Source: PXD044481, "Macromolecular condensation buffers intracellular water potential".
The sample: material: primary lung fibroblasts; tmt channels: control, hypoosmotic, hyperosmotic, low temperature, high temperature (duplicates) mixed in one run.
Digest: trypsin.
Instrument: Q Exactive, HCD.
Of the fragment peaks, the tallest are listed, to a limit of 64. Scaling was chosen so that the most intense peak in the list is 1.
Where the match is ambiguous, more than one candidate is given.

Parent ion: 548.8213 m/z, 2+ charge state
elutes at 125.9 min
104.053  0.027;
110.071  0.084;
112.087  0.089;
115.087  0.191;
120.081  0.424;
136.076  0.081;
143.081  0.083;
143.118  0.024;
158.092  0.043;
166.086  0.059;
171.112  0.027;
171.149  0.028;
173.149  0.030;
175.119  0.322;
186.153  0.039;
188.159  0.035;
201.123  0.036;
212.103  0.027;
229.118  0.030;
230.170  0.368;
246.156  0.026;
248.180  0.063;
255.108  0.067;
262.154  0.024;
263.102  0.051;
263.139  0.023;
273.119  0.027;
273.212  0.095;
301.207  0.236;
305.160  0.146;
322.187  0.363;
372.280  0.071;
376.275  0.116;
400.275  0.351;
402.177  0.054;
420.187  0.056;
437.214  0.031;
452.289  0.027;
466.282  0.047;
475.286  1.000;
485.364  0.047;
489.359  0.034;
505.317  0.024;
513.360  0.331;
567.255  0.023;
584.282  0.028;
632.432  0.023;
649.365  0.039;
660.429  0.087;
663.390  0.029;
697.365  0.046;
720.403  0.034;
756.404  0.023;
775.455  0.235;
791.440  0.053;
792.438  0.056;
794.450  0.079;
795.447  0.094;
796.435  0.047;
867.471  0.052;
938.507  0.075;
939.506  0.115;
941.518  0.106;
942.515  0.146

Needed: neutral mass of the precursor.
The expression (m/z − 1.00728) × 2 evaluates to 1095.628 Da.

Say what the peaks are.
112.087: immonium R-NH3; 120.081: immonium F; 166.086: y1; 230.170: tag ion; 263.102: int. FD; 273.212: a1; 301.207: b1; 305.160: y2-NH3; 322.187: y2; 372.280: a2; 400.275: b2; 420.187: y3-NH3; 437.214: y3; 466.282: b6++; 485.364: a3; 513.360: b3; 567.255: y4-NH3; 584.282: y4; 632.432: a4; 660.429: b4; 697.365: y5; 775.455: b5; 796.435: y6

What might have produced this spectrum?
#1 [TMT6plex]-AVIFDRF: high, 99%

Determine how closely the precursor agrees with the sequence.
Referenced to the computed m/z of 548.8213, the error is +0.1 ppm.

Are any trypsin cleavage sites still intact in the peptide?
1, on the C-terminal side of R6.

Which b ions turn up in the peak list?
b1, b2, b3, b4, b5 and b6.

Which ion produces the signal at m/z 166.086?
The peak at m/z 166.086 is y1: the last residue (F), charge 1+.